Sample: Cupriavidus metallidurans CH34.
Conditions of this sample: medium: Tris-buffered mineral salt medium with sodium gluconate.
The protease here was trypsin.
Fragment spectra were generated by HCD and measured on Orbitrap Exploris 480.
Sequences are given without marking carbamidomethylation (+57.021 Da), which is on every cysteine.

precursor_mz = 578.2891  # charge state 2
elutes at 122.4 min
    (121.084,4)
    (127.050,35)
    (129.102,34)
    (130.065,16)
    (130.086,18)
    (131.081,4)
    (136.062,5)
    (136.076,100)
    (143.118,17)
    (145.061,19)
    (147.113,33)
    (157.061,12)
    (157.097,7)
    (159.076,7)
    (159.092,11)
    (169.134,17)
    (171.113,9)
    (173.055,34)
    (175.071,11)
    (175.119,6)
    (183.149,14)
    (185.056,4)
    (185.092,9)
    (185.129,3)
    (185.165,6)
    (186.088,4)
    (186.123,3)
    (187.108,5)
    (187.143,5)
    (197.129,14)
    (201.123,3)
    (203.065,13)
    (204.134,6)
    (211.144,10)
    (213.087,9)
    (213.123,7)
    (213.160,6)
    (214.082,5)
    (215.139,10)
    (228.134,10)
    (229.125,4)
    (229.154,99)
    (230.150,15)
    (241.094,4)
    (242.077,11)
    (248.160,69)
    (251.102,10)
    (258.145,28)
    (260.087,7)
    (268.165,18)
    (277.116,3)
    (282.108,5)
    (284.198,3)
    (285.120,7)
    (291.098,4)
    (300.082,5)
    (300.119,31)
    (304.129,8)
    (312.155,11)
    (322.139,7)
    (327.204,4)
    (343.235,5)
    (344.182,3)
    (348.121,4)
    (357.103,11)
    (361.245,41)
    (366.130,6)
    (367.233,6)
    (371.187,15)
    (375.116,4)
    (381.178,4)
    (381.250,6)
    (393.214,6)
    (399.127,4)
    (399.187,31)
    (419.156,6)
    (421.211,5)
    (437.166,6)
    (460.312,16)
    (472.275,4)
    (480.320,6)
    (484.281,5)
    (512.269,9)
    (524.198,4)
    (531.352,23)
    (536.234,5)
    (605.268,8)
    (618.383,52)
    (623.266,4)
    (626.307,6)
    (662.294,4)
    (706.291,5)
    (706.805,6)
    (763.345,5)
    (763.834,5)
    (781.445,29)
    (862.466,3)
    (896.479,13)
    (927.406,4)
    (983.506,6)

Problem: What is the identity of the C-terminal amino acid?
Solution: L/I, leucine or isoleucine.

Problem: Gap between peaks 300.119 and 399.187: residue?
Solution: Spacing 99.068 -> valine (V), residue mass 99.068.

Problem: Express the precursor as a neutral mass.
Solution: First m/z − 1.00728, then × 2: 1154.564 Da.

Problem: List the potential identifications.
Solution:
* SPDVINWDPI [confident]

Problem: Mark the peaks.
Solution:
* 229.154 = y2
* 399.187 = b4
* 300.119 = b3
* 159.092 = immonium W
* 211.144 = y2-H2O
* 512.269 = b5
* 185.092 = b2
* 157.097 = a2
* 626.307 = b6
* 282.108 = b3-H2O
* 381.178 = b4-H2O
* 927.406 = b8
* 344.182 = y3

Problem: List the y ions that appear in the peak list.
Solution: y2 and y3.